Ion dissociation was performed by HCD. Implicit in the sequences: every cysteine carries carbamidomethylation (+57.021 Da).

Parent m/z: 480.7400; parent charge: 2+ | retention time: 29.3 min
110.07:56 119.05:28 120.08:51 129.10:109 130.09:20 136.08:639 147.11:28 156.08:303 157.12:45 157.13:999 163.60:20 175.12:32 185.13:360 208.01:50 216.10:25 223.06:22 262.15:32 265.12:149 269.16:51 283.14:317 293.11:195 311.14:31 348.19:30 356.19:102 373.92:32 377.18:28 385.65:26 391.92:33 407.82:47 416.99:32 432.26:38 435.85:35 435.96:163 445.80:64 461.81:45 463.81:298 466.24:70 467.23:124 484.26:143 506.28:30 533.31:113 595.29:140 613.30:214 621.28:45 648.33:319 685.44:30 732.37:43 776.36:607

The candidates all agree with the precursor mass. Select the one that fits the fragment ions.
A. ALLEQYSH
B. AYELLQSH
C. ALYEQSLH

C; ALYEQSLH. Ion matches (b and y): 3 for A, 2 for B and 8 for C.

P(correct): 90%
Ion assignments: immonium H = 110.07, immonium Y = 136.08, y1 = 156.08, a2 = 157.13, b2 = 185.13, int. QS = 216.10, int. YE-CO = 265.12, y2 = 269.16, int. YE = 293.11, b3 = 348.19, y3 = 356.19, y4-H2O = 466.24, y4-NH3 = 467.23, y4 = 484.26, y5-H2O = 595.29, y5 = 613.30, y6 = 776.36